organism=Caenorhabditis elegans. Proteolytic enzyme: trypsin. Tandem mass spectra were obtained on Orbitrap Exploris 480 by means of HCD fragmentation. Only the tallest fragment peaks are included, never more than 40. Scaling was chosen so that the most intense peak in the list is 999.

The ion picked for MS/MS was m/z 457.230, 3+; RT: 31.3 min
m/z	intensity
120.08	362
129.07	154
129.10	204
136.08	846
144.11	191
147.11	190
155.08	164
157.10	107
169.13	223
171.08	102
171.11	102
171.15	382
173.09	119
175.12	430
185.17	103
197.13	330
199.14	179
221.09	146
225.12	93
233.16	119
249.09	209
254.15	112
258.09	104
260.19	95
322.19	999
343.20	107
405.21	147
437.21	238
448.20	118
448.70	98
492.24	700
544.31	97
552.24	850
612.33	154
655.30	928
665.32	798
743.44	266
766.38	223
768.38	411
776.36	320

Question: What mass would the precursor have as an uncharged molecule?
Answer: 1368.668 Da, where the mass equals 3 times (m/z − 1.00728).

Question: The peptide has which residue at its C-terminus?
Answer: The residue is arginine (R).

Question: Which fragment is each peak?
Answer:
655.30: y(5)
136.08: imm(Y)
492.24: y(4)
175.12: y(1)
768.38: y(6)
171.15: a(2)
199.14: b(2)
405.21: y(3)
343.20: b(4)

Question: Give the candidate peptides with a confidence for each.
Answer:
- VVGSMQLYSTER	99%

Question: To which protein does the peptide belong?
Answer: Probable clathrin heavy chain 1 (chc-1, P34574), residues 175 to 186.

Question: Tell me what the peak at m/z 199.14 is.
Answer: mz=199.14; ion=b(2); description=the first 2 residues (VV), charge 1+